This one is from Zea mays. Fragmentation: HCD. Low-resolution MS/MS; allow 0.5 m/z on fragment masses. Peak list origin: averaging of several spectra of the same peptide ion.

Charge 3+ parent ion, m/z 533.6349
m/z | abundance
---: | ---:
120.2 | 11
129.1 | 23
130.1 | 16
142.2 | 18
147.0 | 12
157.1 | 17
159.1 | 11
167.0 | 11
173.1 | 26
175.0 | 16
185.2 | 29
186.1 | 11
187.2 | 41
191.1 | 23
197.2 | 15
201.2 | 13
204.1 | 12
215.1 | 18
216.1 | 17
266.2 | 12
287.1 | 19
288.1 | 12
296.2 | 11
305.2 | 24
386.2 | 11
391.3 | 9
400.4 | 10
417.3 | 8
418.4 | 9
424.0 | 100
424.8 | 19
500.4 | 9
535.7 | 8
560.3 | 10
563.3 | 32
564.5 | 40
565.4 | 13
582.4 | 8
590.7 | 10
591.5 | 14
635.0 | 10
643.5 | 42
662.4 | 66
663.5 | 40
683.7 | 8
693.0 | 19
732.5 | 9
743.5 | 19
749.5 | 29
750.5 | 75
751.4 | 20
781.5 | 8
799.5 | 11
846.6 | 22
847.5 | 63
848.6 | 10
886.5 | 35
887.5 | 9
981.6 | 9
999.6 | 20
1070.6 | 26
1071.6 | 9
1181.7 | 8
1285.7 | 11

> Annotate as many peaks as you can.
{"147.0": "y1", "204.1": "y2", "305.2": "y3", "418.4": "y4", "662.4": "y6", "799.5": "y7", "886.5": "y8", "999.6": "y9", "500.4": "y9++", "1070.6": "y10", "535.7": "y10++", "1285.7": "y12", "643.5": "y12++", "693.0": "y13++", "743.5": "y14++", "215.1": "b2", "1181.7": "b11", "591.5": "b11++", "129.1": "y1-H2O", "781.5": "y7-H2O", "981.6": "y9-H2O", "197.2": "b2-H2O", "187.2": "a2", "296.2": "b3-H2O or y8+++", "582.4": "b6-H2O or b11-H2O++", "120.2": "imm F", "887.5": "y8 13C", "1071.6": "y10 13C"}

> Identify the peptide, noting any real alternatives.
ITVSQALSHPFITGK (99%)

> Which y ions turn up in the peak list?
y1, y2, y3, y4, y6, y7, y8, y9, y10, y12, y13 and y14.

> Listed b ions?
b2 and b11.

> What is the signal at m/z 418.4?
What appears at m/z 418.4 is y4, namely the last 4 residues (ITGK), charge 1+.